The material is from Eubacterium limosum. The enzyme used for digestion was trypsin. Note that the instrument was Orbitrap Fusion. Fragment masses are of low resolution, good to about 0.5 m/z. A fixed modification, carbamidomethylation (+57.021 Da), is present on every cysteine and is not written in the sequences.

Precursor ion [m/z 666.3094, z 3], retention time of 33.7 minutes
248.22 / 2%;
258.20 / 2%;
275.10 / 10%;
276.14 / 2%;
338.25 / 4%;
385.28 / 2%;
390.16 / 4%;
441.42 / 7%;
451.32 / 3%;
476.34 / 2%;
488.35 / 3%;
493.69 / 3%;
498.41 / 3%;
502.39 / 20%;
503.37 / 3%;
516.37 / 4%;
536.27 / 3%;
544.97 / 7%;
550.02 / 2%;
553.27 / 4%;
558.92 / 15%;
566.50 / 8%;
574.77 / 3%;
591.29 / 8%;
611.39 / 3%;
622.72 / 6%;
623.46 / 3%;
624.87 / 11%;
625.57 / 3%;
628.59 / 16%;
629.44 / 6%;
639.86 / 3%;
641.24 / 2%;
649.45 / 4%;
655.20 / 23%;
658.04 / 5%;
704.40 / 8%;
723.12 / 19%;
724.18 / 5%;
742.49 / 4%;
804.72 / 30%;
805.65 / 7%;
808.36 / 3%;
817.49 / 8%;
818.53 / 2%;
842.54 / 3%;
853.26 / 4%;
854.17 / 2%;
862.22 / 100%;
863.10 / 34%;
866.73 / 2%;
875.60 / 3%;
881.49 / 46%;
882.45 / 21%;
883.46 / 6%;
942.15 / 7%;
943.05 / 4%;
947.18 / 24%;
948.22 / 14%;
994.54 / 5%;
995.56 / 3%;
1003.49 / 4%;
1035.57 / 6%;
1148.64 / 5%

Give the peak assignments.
[(248.22, "y2"), (275.10, "b2"), (390.16, "b3"), (502.39, "b8²⁺"), (553.27, "b4"), (558.92, "b9²⁺"), (566.50, "y9²⁺"), (628.59, "y15³⁺"), (723.12, "y12²⁺"), (804.72, "y13²⁺"), (862.22, "y14²⁺"), (875.60, "b14²⁺"), (881.49, "y7"), (882.45, "y7 M+1"), (942.15, "y15²⁺"), (994.54, "y8"), (995.56, "y8 M+1"), (1003.49, "b8")]

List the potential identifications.
* NCDYISLHIPFMEETK | 99%